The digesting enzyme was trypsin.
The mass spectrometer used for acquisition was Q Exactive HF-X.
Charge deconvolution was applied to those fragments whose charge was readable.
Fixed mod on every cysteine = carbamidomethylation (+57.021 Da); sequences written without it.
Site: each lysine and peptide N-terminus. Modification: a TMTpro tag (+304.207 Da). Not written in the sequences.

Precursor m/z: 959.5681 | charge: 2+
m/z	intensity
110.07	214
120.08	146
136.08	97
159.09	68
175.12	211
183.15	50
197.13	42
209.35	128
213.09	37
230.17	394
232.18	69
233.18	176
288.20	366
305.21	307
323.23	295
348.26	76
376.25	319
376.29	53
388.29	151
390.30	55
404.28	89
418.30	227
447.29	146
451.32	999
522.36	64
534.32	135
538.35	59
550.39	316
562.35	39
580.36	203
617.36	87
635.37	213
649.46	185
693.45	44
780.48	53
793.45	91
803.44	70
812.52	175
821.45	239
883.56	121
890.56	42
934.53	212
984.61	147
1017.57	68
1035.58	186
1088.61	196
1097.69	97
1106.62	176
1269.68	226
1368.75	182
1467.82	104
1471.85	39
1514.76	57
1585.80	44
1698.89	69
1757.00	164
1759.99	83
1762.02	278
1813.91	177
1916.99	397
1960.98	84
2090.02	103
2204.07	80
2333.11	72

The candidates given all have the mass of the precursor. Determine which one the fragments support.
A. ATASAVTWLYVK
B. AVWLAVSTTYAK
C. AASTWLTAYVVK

Answer: C, AASTWLTAYVVK. Matched b and y ions stand at 6 for A, 4 for B and 19 for C.

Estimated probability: 0.99
Labelled peaks:
  136.08 Y immonium
  159.09 W immonium
  305.21 whole tag
  348.26 a1
  376.25 b1
  447.29 b2
  451.32 y1
  534.32 b3
  550.39 y2
  617.36 b4-H2O
  635.37 b4
  649.46 y3
  793.45 a5
  803.44 b5-H2O
  812.52 y4
  821.45 b5
  883.56 y5
  934.53 b6
  984.61 y6
  1017.57 b7-H2O
  1035.58 b7
  1088.61 b8-H2O
  1097.69 y7
  1106.62 b8
  1269.68 b9
  1368.75 b10
  1467.82 b11
  1471.85 y10